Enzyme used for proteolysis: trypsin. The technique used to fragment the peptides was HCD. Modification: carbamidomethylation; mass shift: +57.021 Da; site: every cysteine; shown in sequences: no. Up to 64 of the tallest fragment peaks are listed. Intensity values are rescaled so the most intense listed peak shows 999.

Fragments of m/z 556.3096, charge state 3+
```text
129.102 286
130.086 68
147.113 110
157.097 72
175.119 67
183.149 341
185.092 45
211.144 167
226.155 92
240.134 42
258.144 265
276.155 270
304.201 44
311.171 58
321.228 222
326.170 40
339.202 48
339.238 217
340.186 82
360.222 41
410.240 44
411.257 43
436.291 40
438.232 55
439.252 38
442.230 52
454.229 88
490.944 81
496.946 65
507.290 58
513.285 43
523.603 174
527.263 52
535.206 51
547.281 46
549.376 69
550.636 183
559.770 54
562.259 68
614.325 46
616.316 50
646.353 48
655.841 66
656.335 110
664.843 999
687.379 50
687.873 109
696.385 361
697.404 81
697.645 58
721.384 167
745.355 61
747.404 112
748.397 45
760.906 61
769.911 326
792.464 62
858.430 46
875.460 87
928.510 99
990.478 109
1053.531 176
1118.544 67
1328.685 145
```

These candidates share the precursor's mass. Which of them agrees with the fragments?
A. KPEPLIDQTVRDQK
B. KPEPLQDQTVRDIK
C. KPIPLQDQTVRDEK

C (KPIPLQDQTVRDEK). For the b and y ions, the match counts are 5 for A, 5 for B and 22 for C.

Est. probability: 0.99
Interpreted peaks: 147.113 -> y1, 276.155 -> y2, 547.281 -> y4, 646.353 -> y5, 747.404 -> y6, 875.460 -> y7, 438.232 -> y7++, 990.478 -> y8, 1118.544 -> y9, 559.770 -> y9++, 616.316 -> y10++, 1328.685 -> y11, 664.843 -> y11++, 721.384 -> y12++, 769.911 -> y13++, 226.155 -> b2, 339.238 -> b3, 436.291 -> b4, 549.376 -> b5, 792.464 -> b7, 696.385 -> b12++, 760.906 -> b13++, 129.102 -> y1-H2O, 130.086 -> y1-NH3, 258.144 -> y2-H2O, 858.430 -> y7-NH3, 655.841 -> y11-H2O++, 656.335 -> y11-NH3++, 321.228 -> b3-H2O, 687.379 -> b12-H2O++, 687.873 -> b12-NH3++, 550.636 -> p-NH3+++, 183.149 -> int PI-CO, 211.144 -> int PI, 339.202 -> int PLQ, 454.229 -> int PLQD